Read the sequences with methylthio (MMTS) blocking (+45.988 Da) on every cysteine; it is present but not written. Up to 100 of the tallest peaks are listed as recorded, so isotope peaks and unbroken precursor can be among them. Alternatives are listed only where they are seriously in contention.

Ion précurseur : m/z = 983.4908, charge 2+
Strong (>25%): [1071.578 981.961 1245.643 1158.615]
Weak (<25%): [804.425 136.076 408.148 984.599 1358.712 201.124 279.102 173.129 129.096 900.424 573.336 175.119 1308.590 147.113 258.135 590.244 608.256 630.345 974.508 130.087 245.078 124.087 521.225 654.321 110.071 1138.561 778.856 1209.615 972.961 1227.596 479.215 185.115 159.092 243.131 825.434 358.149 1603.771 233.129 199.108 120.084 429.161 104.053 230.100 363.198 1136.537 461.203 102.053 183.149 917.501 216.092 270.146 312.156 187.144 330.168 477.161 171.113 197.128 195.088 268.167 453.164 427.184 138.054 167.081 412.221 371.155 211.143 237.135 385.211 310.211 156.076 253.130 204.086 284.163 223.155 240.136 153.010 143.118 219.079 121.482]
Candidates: {"SIYDELSSPGLGSSPLTSR": "near certain, 99%"}
Mass error: -1.0 ppm | Intensity explained: 52% | Bond coverage: 11 of 18 | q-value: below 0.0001 | Protein: Nucleoporin NUP53 (NUP35, A0A8V0Y885) | Residues: 96-114 | Stretches of unproven order: S1-I2, Y3-D4, P9-G10, G12-S14, P15-L16, T17-S18
Fragment ions: 175.12 (y1 +R); 363.20 (y3 +TS); 573.34 (y5 +PL); 804.43 (y8 +GSS); 917.50 (y9 +L); 1071.58 (y11 +PG); 1158.62 (y12 +S); 1245.64 (y13 +S); 1358.71 (y14 +L); 201.12 (b2 +SI); 479.22 (b4 +YD); 608.26 (b5 +E); 1603.77 (b16); 461.20 (b4-18); 590.24 (b5-18); 173.13 (a2); 143.12 (internal GL-28); 171.11 (internal GL); 183.15 (internal PL-28); 211.14 (internal PL); 245.08 (internal DE); 268.17 (internal PGL); 312.16 (internal ELS-18); 330.17 (internal ELS); 385.21 (internal LSSP); 412.22 (internal PGLGS); 521.23 (internal IYDE); 136.08 (imm Y)

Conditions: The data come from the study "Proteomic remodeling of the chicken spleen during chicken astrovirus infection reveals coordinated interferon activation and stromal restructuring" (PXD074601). The sample was taken from Gallus gallus. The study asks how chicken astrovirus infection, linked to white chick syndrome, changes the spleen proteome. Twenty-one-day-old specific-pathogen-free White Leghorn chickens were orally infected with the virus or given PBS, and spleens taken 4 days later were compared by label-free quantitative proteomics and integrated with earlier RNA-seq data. Sample details: strain: specific-pathogen-free White Leghorn; material: spleen; time: 4 days post-infection. The enzyme used for digestion was trypsin. The experiment used Q Exactive as its mass spectrometer.